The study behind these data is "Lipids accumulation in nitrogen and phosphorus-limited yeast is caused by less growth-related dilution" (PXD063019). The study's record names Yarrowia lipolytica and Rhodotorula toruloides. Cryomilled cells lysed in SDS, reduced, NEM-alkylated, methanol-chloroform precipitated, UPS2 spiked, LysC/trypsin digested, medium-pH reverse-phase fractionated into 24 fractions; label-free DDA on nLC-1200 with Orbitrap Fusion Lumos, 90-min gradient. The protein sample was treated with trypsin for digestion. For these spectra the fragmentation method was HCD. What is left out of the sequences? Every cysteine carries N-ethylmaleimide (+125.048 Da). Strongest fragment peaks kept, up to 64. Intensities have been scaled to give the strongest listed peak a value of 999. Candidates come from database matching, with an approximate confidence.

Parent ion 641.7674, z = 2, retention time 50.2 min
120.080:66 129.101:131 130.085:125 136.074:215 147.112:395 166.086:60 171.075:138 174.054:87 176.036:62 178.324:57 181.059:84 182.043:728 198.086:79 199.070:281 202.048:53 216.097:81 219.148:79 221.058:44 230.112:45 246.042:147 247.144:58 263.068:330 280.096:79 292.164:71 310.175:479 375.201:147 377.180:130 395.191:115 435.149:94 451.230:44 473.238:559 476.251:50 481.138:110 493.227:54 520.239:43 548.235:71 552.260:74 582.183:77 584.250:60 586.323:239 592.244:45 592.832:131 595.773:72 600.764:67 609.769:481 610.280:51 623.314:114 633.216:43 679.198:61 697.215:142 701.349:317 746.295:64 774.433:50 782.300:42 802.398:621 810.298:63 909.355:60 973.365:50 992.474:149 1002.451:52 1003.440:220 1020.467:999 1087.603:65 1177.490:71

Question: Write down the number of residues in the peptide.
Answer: Residues: 9.

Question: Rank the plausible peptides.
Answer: DM(ox)W(diox)TDIYYK [90%]

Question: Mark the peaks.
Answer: 129.101 [y1-H2O] | 130.085 [y1-NH3] | 136.074 [immonium Y] | 147.112 [y1] | 199.070 [b2-CH4SO] | 263.068 [b2] | 292.164 [y2-H2O] | 310.175 [y2] | 435.149 [internal-W(diox)TD] | 473.238 [y3] | 481.138 [b3] | 493.227 [internal-TDIY] | 548.235 [internal-W(diox)TDI] | 582.183 [b4] | 584.250 [y8 2+] | 586.323 [y4] | 609.769 [precursor-CH4SO 2+] | 633.216 [b5-CH4SO] | 679.198 [b5-H2O] | 697.215 [b5] | 701.349 [y5] | 746.295 [b6-CH4SO] | 782.300 [a6] | 802.398 [y6] | 810.298 [b6] | 909.355 [b7-CH4SO] | 973.365 [b7] | 1002.451 [y7-H2O] | 1003.440 [y7-NH3] | 1020.467 [y7]

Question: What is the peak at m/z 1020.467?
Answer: The m/z 1020.467 peak is y7, meaning the last 7 residues (WTDIYYK), charge 1+.

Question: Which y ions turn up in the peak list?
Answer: y1, y2, y3, y4, y5, y6, y7 and y8.

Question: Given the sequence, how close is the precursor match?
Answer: Theoretical m/z 641.7685; mass error -1.6 ppm.